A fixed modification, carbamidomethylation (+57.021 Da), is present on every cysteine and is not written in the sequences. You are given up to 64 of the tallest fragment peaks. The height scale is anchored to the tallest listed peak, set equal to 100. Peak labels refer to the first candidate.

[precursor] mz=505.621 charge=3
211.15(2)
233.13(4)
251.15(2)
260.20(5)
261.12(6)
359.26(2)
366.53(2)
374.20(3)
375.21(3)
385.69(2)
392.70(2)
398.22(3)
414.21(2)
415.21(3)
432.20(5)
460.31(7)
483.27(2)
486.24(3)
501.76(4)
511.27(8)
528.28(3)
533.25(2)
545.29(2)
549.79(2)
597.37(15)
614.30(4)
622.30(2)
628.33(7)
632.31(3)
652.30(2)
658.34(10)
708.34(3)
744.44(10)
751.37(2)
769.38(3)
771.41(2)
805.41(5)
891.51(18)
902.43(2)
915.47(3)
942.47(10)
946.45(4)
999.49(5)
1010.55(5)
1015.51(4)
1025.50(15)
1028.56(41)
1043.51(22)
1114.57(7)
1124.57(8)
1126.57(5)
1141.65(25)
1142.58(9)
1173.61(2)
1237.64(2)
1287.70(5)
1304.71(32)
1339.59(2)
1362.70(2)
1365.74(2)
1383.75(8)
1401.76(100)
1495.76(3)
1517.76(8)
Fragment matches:
- 211.15: b2
- 233.13: internal PY-CO
- 251.15: internal IH
- 260.20: y2
- 261.12: internal PY
- 359.26: y3
- 374.20: b3
- 398.22: internal IHF
- 414.21: internal YIH
- 432.20: internal HFF
- 460.31: y4
- 511.27: internal PYIH
- 528.28: b8^2+
- 545.29: internal IHFF
- 597.37: y5
- 628.33: b10^2+
- 658.34: internal PYIHF
- 744.44: y6
- 771.41: b6
- 805.41: internal PYIHFF
- 891.51: y7
- 1010.55: y8-H2O
- 1028.56: y8
- 1141.65: y9
- 1237.64: b10-H2O
- 1287.70: y10-NH3
- 1304.71: y10
- 1383.75: y11-H2O
- 1401.76: y11
Best hit: LPYIHFFHTVLK
P(correct): 0.99
Modifications: none; Monoisotopic mass: 1513.8446 Da; Intensity explained: 68%; Bonds covered: 10 of 11; Source protein: Protein DENND6A (Dennd6a, Q8BH65); Measured neutral mass: 1513.841 Da; Residues the ladder does not order: L11-K12

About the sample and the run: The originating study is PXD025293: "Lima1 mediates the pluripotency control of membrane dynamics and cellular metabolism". The sample was prepared from Mus musculus. Digest: trypsin. Note that the instrument was timsTOF Pro. These are deconvoluted peaks, so an ion of higher charge, the precursor included, can appear at its 1+ m/z.